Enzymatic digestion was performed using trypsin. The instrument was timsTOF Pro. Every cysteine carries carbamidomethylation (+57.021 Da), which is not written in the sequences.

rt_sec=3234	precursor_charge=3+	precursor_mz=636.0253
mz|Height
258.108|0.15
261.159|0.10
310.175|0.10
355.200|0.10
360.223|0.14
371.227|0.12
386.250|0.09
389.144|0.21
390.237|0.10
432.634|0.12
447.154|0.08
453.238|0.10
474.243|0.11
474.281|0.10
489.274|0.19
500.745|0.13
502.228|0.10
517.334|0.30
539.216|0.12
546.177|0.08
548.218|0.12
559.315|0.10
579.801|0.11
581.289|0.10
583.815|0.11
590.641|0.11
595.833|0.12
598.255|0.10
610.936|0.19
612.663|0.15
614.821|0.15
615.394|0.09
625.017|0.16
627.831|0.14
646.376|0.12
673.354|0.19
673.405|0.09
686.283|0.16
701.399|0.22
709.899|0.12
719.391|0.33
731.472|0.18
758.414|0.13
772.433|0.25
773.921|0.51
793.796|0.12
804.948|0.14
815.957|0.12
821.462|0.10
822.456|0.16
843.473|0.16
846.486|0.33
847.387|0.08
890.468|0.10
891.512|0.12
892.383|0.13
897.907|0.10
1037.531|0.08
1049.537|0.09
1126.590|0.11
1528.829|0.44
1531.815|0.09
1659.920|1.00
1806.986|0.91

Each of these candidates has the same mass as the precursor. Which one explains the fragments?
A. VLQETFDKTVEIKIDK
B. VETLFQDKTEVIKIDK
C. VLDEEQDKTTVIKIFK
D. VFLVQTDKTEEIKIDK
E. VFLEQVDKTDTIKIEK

E; VFLEQVDKTDTIKIEK. The matched b and y ions number 2 for A, 2 for B, 1 for C, 5 for D and 11 for E.

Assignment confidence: high
Explained peaks: {"y(4)": 517.334, "y(6)": 731.472, "y(7)": 846.486, "y(8)^2": 474.281, "y(10)^2": 595.833, "y(13)^2": 773.921, "y(14)": 1659.920, "y(15)": 1806.986, "b(3)": 360.223, "b(4)": 489.274, "b(14)^2": 815.957, "y(3)-H2O": 371.227, "y(13)-H2O": 1528.829, "y(14)-H2O^2": 821.462, "internal EQ": 258.108, "internal FL": 261.159}